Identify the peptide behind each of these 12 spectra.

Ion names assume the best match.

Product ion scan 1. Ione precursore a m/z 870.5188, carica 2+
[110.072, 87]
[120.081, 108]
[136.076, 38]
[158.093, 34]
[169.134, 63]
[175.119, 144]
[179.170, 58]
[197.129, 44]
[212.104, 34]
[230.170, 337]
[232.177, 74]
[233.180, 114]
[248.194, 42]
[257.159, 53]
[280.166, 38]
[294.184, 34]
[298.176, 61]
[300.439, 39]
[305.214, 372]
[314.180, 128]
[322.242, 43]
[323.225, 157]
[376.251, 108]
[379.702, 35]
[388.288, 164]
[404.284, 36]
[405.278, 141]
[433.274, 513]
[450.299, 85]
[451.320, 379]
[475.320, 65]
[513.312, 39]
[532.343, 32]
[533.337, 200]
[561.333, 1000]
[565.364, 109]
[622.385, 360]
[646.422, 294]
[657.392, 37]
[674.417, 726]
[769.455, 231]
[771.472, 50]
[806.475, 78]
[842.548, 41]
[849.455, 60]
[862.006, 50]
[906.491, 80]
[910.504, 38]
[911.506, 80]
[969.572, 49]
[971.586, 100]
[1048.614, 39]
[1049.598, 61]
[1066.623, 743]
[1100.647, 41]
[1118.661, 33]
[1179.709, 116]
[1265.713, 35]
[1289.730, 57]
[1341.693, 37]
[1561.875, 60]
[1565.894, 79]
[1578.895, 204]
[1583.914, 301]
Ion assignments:
y(1) +K[TMTpro]	451.320
y(2) +N	565.364
y(3) +G	622.385
y(4) +F	769.455
y(6) +VT	969.572
y(7) +P	1066.623
y(8) +L	1179.709
b(1) +[TMTpro]-Q	433.274
b(2) +Q	561.333
b(3) +L	674.417
b(4) +P	771.472
b(6) +VT	971.586
b(7) +F	1118.661
b(9) +GN	1289.730
y(7)-18	1048.614
y(7)-17	1049.598
b(3)-17	657.392
b(7)-18	1100.647
a(1)	405.278
a(2)	533.337
a(3)	646.422
parent-17^2	862.006
PV-28 internal	169.134
PV internal	197.129
PVT-18 internal	280.166
PVT internal	298.176
imm(F)	120.081
tag ion	305.214
Interpretation: [TMTpro]-QQLPVTFGNK[TMTpro], probability 99%
Monoisotopic mass: 1739.0227 Da
Precursor mass error: +0.2 ppm
Bonds covered: 8 of 9

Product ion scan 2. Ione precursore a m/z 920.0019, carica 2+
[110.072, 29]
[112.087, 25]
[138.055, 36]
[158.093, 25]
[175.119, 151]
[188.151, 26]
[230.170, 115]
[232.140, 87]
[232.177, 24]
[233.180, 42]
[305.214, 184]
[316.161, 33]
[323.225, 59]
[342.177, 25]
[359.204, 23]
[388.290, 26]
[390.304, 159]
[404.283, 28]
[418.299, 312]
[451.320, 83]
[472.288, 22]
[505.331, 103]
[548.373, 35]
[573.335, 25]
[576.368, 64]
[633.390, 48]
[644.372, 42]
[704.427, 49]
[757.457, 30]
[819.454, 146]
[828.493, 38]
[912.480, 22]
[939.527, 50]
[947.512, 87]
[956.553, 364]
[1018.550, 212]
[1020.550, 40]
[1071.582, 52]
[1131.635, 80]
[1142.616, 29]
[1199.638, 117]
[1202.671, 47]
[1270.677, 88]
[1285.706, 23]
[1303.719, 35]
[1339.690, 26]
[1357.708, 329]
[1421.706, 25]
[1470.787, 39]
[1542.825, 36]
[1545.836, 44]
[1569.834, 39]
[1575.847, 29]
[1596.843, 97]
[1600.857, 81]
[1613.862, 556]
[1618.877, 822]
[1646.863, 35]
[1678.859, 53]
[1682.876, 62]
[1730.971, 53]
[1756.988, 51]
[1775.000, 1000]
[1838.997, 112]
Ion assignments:
y(1) +R	175.119
y(9)	1020.550
y(14)	1421.706
b(1) +[TMTpro]-I	418.299
b(2) +S	505.331
b(3) +A	576.368
b(4) +G	633.390
b(5) +A	704.427
b(6) +D	819.454
b(7) +Q	947.512
b(8) +A	1018.550
b(9) +L	1131.635
b(10) +A	1202.671
b(11) +T	1303.719
y(1)-17	158.093
y(3)-64	359.204
y(4)-64	472.288
y(5)-64	573.335
y(6)-64	644.372
y(7)-64	757.457
y(8)-64	828.493
y(9)-64	956.553
y(10)-64	1071.582
y(11)-64	1142.616
y(12)-64	1199.638
y(13)-64	1270.677
y(14)-64	1357.708
b(11)-18	1285.706
b(14)-18	1646.863
a(1)	390.304
a(3)	548.373
parent	1838.997
imm(R-17)	112.087
tag ion	305.214
Interpretation: [TMTpro]-ISAGADQALATLTM[Oxidation]R, probability 99%
Monoisotopic mass: 1837.9892 Da
Precursor mass error: +0.0 ppm
Bonds covered: 12 of 14

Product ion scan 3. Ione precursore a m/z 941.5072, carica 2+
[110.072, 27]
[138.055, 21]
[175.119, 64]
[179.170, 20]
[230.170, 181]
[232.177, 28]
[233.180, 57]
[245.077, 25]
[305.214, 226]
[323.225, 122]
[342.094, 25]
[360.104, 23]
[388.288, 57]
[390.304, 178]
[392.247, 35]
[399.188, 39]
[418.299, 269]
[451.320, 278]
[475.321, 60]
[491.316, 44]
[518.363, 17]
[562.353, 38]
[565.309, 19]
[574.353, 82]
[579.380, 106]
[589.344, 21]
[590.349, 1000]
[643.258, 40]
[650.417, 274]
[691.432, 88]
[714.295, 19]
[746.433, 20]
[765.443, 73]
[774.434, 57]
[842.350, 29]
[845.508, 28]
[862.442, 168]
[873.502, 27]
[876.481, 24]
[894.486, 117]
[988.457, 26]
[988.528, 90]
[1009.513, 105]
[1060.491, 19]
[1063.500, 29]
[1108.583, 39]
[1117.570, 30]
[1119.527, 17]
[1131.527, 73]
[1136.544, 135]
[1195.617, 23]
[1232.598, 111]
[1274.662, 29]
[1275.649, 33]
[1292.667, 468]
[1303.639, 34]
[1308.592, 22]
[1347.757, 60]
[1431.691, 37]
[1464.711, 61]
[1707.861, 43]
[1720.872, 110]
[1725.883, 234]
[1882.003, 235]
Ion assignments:
y(1) +K[TMTpro]	451.320
y(2) +Q	579.380
y(3) +A	650.417
y(4) +D	765.443
y(5) +E	894.486
y(6) +D	1009.513
y(7) +V	1108.583
y(8) +S	1195.617
y(9) +P	1292.667
y(11) +GD	1464.711
b(1) +[TMTpro]-I	418.299
b(2) +G	475.321
b(3) +D	590.349
b(5) +PS	774.434
b(6) +V	873.502
b(7) +D	988.528
b(8) +E	1117.570
b(9) +D	1232.598
b(10) +A	1303.639
b(11) +Q	1431.691
y(5)-18	876.481
y(9)-18	1274.662
y(9)-17	1275.649
a(1)	390.304
a(3)	562.353
a(5)	746.433
a(6)	845.508
parent	1882.003
DE internal	245.077
DED-18 internal	342.094
DED internal	360.104
DPSV internal	399.188
PSVDED internal	643.258
tag ion	305.214
Interpretation: [TMTpro]-IGDPSVDEDAQK[TMTpro], probability 99%
Monoisotopic mass: 1880.9977 Da
Precursor mass error: +1.2 ppm
Bonds covered: 11 of 11

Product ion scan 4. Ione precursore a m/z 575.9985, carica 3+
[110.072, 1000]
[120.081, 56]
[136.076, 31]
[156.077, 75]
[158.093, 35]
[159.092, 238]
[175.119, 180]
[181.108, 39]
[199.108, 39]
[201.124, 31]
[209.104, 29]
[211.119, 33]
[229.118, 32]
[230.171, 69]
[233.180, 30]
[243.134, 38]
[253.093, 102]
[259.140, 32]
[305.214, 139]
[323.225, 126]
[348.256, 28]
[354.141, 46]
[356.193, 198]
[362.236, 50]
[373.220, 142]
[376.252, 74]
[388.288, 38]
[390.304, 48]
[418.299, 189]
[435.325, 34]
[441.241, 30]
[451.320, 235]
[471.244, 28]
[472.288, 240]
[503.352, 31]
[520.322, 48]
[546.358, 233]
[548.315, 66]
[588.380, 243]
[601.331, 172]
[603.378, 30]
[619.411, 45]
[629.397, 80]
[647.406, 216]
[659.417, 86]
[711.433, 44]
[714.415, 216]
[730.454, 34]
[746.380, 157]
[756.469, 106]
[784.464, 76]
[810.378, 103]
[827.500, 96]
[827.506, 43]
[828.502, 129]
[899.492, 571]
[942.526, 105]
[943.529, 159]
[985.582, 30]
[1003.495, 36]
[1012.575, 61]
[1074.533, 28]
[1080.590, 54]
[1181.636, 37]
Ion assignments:
y(1) +R	175.119
y(3) +PT	373.220
y(4) +V	472.288
y(5) +E	601.331
y(6) +I	714.415
y(7) +I	827.500
y(8) +D	942.526
b(1) +[TMTpro]-L	418.299
b(2) +Q	546.358
b(3) +T	647.406
b(4) +H	784.464
b(5) +D	899.492
b(6) +I	1012.575
y(1)-17	158.093
y(2)-17	259.140
y(3)-17	356.193
b(3)-18	629.397
b(5)-18^2	441.241
a(1)	390.304
a(3)	619.411
a(4)	756.469
PT internal	199.108
DI-28 internal	201.124
DI internal	229.118
IE internal	243.134
HD internal	253.093
THD internal	354.141
DIIE internal	471.244
imm(H)	110.072
tag ion	305.214
Interpretation: [TMTpro]-LQTHDIIEVPTR, probability 99%
Monoisotopic mass: 1724.9746 Da
Precursor mass error: -0.5 ppm
Bonds covered: 10 of 11

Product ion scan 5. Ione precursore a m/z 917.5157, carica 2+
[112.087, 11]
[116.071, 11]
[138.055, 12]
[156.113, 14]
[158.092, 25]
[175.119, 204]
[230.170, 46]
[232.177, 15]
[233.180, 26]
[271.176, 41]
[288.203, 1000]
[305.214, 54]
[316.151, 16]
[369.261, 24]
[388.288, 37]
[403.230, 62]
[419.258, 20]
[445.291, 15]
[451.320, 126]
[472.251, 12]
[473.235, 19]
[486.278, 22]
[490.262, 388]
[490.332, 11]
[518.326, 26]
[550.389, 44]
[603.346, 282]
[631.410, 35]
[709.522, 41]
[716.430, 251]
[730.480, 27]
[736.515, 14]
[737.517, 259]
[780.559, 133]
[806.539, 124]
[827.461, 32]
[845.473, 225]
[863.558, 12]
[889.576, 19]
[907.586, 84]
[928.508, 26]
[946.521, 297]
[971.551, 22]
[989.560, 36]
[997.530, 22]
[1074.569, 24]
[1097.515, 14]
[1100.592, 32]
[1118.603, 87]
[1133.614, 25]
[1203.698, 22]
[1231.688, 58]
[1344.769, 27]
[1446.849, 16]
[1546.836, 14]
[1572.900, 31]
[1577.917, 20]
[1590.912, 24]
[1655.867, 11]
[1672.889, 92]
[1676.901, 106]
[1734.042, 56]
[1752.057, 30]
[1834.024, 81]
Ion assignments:
y(1) +R	175.119
y(4) +DLS	490.262
y(5) +I	603.346
b(1) +[TMTpro]-N	419.258
b(9)	1231.688
b(10) +I	1344.769
y(1)-17	158.092
y(4)-18	472.251
y(4)-17	473.235
a(9)	1203.698
parent	1834.024
SID internal	316.151
imm(R-17)	112.087
tag ion	305.214
Interpretation: [TMTpro]-NDLLDVVASIDLSR, probability 90%
Monoisotopic mass: 1833.0168 Da
Precursor mass error: +0.0 ppm
Bonds covered: 4 of 13

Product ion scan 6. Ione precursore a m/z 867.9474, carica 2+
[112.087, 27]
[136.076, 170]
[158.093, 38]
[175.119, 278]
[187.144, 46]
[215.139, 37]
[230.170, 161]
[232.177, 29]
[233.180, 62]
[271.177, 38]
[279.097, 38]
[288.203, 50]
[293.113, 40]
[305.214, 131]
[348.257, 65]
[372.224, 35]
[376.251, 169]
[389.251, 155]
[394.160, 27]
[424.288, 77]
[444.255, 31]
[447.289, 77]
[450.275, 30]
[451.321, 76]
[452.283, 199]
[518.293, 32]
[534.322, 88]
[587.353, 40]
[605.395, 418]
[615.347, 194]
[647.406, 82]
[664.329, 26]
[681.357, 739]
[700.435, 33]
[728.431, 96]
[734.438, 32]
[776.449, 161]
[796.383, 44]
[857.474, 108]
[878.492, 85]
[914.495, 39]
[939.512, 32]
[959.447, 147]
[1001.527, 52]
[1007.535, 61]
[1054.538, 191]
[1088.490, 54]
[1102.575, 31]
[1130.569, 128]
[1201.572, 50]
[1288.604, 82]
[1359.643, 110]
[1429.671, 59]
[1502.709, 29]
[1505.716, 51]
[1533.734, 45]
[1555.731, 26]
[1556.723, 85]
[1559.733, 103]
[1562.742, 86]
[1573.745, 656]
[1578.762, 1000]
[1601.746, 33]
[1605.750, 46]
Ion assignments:
y(1) +R	175.119
y(2) +I	288.203
y(3) +T	389.251
y(4) +E	518.293
y(5) +Y	681.357
y(6) +D	796.383
y(7) +Y	959.447
y(8) +E	1088.490
y(9) +L	1201.572
y(10) +S	1288.604
y(11) +A	1359.643
b(1) +[TMTpro]-A	376.251
b(2) +A	447.289
b(3) +S	534.322
b(4) +L	647.406
b(5) +E	776.449
b(6) +Y	939.512
b(7) +D	1054.538
y(1)-17	158.093
y(2)-17	271.177
y(3)-17	372.224
y(5)-17	664.329
b(10)-18	1429.671
a(1)	348.257
YET internal	394.160
imm(R-17)	112.087
imm(Y)	136.076
tag ion	305.214
Interpretation: [TMTpro]-AASLEYDYETIR, probability 99%
Monoisotopic mass: 1733.8797 Da
Precursor mass error: +0.3 ppm
Bonds covered: 11 of 11

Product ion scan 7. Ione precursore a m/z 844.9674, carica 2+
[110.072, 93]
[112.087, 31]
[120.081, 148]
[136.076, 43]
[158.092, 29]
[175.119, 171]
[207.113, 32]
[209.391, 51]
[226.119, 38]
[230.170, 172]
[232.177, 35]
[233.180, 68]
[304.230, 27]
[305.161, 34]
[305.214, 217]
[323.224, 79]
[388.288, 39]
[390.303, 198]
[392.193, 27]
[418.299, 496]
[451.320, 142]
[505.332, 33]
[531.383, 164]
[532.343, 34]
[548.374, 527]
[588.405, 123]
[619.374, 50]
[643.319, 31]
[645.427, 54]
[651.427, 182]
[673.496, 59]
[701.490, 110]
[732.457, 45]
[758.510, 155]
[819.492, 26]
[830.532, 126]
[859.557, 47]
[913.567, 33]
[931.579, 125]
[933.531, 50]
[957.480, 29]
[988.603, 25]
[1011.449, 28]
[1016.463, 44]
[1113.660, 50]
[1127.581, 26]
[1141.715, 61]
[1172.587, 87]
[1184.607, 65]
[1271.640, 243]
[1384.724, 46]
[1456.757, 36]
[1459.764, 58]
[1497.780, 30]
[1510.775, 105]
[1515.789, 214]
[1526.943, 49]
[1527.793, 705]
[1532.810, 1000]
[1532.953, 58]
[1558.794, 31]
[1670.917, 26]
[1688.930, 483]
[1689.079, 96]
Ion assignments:
y(1) +R	175.119
y(5)	643.319
y(8) +SNL	957.480
y(10) +GL	1127.581
y(11) +G	1184.607
y(12) +S	1271.640
b(1) +[TMTpro]-I	418.299
b(2) +S	505.332
b(4) +GG	619.374
b(5) +L	732.457
b(6) +S	819.492
b(7) +N	933.531
y(1)-17	158.092
y(2)-17	305.161
y(3)-17	392.193
b(12)-17	1497.780
a(1)	390.303
parent	1688.930
imm(R-17)	112.087
imm(F)	120.081
tag ion	305.214
Interpretation: [TMTpro]-ISGGLSNLSFSFR, probability 99%
Monoisotopic mass: 1687.9218 Da
Precursor mass error: -0.9 ppm
Bonds covered: 9 of 12

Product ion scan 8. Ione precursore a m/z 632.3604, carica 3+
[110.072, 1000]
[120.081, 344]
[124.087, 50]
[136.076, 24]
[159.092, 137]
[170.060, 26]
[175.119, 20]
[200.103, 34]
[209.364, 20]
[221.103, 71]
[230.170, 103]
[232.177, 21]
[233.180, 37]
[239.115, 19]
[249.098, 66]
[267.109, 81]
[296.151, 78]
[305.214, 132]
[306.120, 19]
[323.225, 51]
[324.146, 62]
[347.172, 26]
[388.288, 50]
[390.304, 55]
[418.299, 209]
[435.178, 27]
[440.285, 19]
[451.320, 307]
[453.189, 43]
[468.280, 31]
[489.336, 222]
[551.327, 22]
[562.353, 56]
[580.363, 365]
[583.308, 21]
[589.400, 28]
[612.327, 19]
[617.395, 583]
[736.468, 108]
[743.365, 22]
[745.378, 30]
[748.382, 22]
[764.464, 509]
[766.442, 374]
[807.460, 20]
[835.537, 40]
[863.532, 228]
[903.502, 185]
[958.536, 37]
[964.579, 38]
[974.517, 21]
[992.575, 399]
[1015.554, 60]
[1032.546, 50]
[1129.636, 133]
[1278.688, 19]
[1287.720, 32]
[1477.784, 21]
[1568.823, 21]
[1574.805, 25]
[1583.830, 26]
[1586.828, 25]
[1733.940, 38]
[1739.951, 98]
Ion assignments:
y(1) +K[TMTpro]	451.320
y(2) +E	580.363
y(3) +W	766.442
y(4) +H	903.502
y(5) +E	1032.546
y(7) +FV	1278.688
y(9) +AQ	1477.784
b(1) +[TMTpro]-L	418.299
b(2) +A	489.336
b(3) +Q	617.395
b(4) +F	764.464
b(5) +V	863.532
b(6) +E	992.575
b(7) +H	1129.636
y(2)-18	562.353
a(1)	390.304
a(3)	589.400
a(4)	736.468
a(5)	835.537
a(6)	964.579
AQ internal	200.103
EH-28 internal	239.115
EH-18 internal	249.098
EH internal	267.109
HW-28 internal	296.151
HW internal	324.146
AQF internal	347.172
EHW-18 internal	435.178
EHW internal	453.189
imm(H)	110.072
imm(F)	120.081
imm(W)	159.092
tag ion	305.214
Interpretation: [TMTpro]-LAQFVEHWEK[TMTpro], probability 99%
Monoisotopic mass: 1894.0598 Da
Precursor mass error: -0.2 ppm
Bonds covered: 9 of 9

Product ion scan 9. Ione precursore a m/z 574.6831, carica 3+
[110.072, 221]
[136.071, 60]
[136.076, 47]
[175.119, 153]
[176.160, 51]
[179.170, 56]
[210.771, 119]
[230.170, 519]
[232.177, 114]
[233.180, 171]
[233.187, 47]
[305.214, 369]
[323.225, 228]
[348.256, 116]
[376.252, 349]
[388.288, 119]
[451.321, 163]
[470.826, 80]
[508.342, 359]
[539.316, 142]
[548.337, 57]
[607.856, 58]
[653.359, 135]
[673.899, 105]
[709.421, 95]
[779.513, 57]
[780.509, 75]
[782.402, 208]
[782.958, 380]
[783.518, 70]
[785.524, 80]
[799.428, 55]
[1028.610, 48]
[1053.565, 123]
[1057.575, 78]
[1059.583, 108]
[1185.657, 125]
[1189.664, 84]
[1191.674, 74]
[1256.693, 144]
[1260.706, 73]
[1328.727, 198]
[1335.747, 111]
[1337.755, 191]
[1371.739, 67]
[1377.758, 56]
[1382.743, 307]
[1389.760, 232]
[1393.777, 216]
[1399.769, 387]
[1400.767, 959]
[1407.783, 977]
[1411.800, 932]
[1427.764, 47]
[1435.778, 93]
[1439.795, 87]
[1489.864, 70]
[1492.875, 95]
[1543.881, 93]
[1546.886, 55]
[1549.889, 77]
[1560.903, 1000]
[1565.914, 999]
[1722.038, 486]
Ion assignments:
y(1) +K[TMTpro]	451.321
y(2) +G	508.342
y(3)^2 +K[TMTpro]	470.826
y(6)^2 +YNE	673.899
b(1) +[TMTpro]-A	376.252
b(2) +Y	539.316
b(3) +N	653.359
b(4) +E	782.402
b(5)^2 +K[TMTpro]	607.856
a(1)	348.256
parent	1722.038
imm(Y)	136.076
tag ion	305.214
Interpretation: [TMTpro]-AYNEK[TMTpro]GK[TMTpro], probability 90%
Monoisotopic mass: 1721.0294 Da
Precursor mass error: -1.1 ppm
Bonds covered: 6 of 6

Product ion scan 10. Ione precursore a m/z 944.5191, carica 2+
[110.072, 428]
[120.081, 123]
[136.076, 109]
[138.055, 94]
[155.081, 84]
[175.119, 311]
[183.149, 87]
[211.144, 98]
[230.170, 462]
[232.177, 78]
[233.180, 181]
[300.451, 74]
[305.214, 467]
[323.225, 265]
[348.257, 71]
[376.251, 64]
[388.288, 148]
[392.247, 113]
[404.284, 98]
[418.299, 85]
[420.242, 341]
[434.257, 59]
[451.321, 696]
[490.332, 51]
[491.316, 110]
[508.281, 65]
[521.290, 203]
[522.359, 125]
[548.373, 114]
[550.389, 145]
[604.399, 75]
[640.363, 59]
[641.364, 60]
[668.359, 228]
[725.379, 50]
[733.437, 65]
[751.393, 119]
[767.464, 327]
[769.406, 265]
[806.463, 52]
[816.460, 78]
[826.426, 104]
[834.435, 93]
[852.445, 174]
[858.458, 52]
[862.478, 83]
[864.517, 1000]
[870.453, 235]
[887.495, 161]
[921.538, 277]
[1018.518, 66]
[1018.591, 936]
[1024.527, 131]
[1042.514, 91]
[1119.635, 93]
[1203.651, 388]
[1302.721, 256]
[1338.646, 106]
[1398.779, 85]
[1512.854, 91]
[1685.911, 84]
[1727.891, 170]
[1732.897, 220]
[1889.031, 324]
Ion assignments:
y(1) +K[TMTpro]	451.321
y(2) +V	550.389
b(1) +[TMTpro]-S	392.247
b(2) +V	491.316
b(3) +L	604.399
b(4) +E	733.437
b(5) +E	862.478
b(9)	1338.646
tag ion	305.214
Interpretation: [TMTpro]-SVLEEMETDVK[TMTpro], probability 90%
Monoisotopic mass: 1887.0156 Da
Precursor mass error: +4.2 ppm
Bonds covered: 7 of 10

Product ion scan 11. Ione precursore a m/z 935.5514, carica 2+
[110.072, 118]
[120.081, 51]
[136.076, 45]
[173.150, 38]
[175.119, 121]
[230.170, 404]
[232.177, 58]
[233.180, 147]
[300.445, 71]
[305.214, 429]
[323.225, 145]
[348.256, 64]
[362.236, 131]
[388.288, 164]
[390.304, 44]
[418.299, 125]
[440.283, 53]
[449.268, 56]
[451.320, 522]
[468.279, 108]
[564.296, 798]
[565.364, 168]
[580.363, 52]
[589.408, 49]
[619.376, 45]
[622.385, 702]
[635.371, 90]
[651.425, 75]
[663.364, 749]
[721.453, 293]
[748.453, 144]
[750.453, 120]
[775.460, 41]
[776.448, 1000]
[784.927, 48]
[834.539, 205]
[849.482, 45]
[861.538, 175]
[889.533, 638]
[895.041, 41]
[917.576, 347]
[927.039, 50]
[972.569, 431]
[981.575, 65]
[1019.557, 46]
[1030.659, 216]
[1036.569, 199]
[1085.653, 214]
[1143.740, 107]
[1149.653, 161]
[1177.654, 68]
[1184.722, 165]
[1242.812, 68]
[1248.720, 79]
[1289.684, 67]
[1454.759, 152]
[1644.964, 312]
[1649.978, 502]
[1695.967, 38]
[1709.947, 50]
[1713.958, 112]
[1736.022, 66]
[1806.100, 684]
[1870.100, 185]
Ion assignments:
y(1) +K[TMTpro]	451.320
y(2) +N	565.364
y(3) +G	622.385
y(4) +V	721.453
y(5) +L	834.539
y(6) +M[Oxidation]	981.575
b(1) +[TMTpro]-G	362.236
b(2) +S	449.268
b(3) +D	564.296
b(4) +V	663.364
b(5) +I	776.448
b(6) +I	889.533
b(7) +M[Oxidation]	1036.569
b(8) +L	1149.653
b(9) +V	1248.720
y(6)-64	917.576
y(7)-64	1030.659
y(8)-64	1143.740
y(9)-64	1242.812
b(7)-64	972.569
b(8)-64	1085.653
b(9)-64	1184.722
a(4)	635.371
a(5)	748.453
a(6)	861.538
parent-17^2	927.039
parent	1870.100
tag ion	305.214
Interpretation: [TMTpro]-GSDVIIM[Oxidation]LVGNK[TMTpro], probability 99%
Monoisotopic mass: 1869.0891 Da
Precursor mass error: -0.4 ppm
Bonds covered: 11 of 11

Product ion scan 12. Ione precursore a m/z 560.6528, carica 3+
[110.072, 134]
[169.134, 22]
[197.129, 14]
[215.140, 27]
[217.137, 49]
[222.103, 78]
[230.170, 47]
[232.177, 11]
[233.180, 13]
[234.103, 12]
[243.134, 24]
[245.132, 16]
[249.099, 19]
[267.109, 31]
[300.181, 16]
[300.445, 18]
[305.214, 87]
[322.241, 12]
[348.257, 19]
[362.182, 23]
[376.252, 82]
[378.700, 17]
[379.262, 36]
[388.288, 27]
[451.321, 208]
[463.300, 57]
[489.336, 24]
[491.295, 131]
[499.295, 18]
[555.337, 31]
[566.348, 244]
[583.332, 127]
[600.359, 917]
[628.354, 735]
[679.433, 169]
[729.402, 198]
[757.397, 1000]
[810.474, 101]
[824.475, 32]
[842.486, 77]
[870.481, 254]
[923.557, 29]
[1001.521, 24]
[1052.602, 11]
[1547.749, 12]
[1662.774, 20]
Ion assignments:
y(1) +K[TMTpro]	451.321
y(2) +D	566.348
y(3) +L	679.433
y(4) +M	810.474
y(5) +L	923.557
y(6) +E	1052.602
b(1) +[TMTpro]-W	491.295
b(2) +H	628.354
b(3) +E	757.397
b(4) +L	870.481
b(5) +M	1001.521
a(1)	463.300
a(2)	600.359
a(3)	729.402
a(4)	842.486
EL-28 internal	215.140
LM-28 internal	217.137
EL internal	243.134
LM internal	245.132
HE-18 internal	249.099
HE internal	267.109
imm(H)	110.072
tag ion	305.214
Interpretation: [TMTpro]-WHELMLDK[TMTpro], probability 99%
Monoisotopic mass: 1678.9362 Da
Precursor mass error: +0.2 ppm
Bonds covered: 7 of 7

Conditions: The sample under study is from Homo sapiens. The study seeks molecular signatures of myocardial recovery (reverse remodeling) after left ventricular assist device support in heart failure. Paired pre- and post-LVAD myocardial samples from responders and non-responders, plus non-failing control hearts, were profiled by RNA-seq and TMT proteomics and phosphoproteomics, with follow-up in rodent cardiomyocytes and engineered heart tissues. The proteins had been digested by trypsin. Source instrument: Q Exactive HF-X. Processing: isotope clusters collapsed and converted to charge 1; other peaks left as measured.